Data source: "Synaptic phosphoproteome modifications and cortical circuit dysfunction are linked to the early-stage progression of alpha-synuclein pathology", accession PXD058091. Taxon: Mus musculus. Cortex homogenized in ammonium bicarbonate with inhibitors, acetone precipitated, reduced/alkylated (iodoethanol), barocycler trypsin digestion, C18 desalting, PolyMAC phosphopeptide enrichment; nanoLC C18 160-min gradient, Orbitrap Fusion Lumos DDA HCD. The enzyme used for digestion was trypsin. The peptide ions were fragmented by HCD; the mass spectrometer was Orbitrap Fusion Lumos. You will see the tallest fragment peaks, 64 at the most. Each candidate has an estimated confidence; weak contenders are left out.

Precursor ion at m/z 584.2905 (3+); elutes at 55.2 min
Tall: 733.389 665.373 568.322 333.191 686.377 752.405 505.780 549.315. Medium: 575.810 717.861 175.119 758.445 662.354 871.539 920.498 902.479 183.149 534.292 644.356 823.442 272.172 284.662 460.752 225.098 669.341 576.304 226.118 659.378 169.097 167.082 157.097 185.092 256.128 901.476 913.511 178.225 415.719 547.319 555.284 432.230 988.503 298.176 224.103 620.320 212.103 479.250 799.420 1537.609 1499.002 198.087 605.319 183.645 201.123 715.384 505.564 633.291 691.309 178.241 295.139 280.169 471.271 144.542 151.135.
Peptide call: GS(ph)PPLLDAPASPPQAPR (prob. 99%)
Mods: phosphorylation on S2 | Precursor error: +2.6 ppm | Intensity explained: 53% | Bond coverage: 8 of 16 | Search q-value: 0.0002 | Protein match: Membrane-associated phosphatidylinositol transfer protein 3 (Pitpnm3, Q3UHE1) | Position in protein: 494-510 | Taxon: Mus musculus | Precursor neutral mass: 1749.850 Da | Order not fixed by the main ion series: G1-A8, Q14-A15
What each peak is:
* 157.10 = SP-CO internal
* 167.08 = SP-H2O internal
* 169.10 = AP internal
* 175.12 = y1+
* 185.09 = SP internal
* 224.10 = b3-H3PO4+
* 226.12 = PQ internal
* 272.17 = y2+
* 284.66 = y5++
* 333.19 = y6++
* 460.75 = y9++
* 471.27 = y4+
* 547.32 = b6-H3PO4+
* 568.32 = y5+
* 662.35 = b7-H3PO4+
* 665.37 = y6+
* 733.39 = b8-H3PO4+
* 752.41 = y7+
* 823.44 = y8+
* 901.48 = b10-H3PO4+
* 902.48 = y9-H2O+
* 920.50 = y9+
* 988.50 = b11-H3PO4+
Probable second peptide in the scan: TGPNLHGLFGR (2+), giving b3+ 256.13, y5+ 549.32, b6+ 620.32, y6+ 686.38